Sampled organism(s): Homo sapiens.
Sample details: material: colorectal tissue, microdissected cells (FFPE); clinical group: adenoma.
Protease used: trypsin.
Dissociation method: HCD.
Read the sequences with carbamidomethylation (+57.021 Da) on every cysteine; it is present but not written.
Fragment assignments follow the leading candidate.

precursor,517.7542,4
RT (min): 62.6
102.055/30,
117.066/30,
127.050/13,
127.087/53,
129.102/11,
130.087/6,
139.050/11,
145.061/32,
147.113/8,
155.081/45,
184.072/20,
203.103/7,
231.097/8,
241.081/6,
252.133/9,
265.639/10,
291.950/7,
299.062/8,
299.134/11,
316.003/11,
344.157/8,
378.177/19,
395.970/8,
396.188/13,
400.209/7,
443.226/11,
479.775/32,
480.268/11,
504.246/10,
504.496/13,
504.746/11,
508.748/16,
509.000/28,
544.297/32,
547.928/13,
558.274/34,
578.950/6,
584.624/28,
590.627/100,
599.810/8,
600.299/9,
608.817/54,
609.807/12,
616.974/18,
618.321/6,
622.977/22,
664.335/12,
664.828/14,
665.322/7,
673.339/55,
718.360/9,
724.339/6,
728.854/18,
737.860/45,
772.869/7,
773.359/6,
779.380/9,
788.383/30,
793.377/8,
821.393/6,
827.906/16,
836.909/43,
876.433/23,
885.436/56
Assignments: y1 at 147.11 | y8^2+ at 479.78 | y9^2+ at 544.30 | y10^2+ at 608.82 | y11^2+ at 673.34 | y12^2+ at 737.86 | y13^2+ at 788.38 | y14^2+ at 836.91 | y14^3+ at 558.27 | y15^2+ at 885.44 | y15^3+ at 590.63 | y16^3+ at 622.98 | b2 at 145.06 | b4 at 299.13 | b5 at 396.19 | y1-18 at 129.10 | y1-17 at 130.09 | y10-18^2+ at 599.81 | y10-17^2+ at 600.30 | y11-18^2+ at 664.34 | y11-17^2+ at 664.83 | y12-18^2+ at 728.85 | y13-18^2+ at 779.38 | y14-18^2+ at 827.91 | y15-18^2+ at 876.43 | b2-18 at 127.05 | b3-18 at 184.07 | b5-18 at 378.18 | a2 at 117.07 | internal GP-28 at 127.09 | internal GP at 155.08 | internal TE-28 at 203.10 | internal TE at 231.10 | internal GPP at 252.13 | immonium E at 102.06
Sequence: GSGPPPTEEEEGERALREK - high, 99%
Formula: C85H138N26O34; Calculated monoisotopic mass: 2066.9869 Da; Precursor mass error: +0.4 ppm; Matched intensity: 75%; Bond coverage: 11 of 18; Protein match: Zinc finger CCCH domain-containing protein 4 (ZC3H4, Q9UPT8); Species: Homo sapiens; Residues whose order the peaks leave open: G1-S2, G12-E18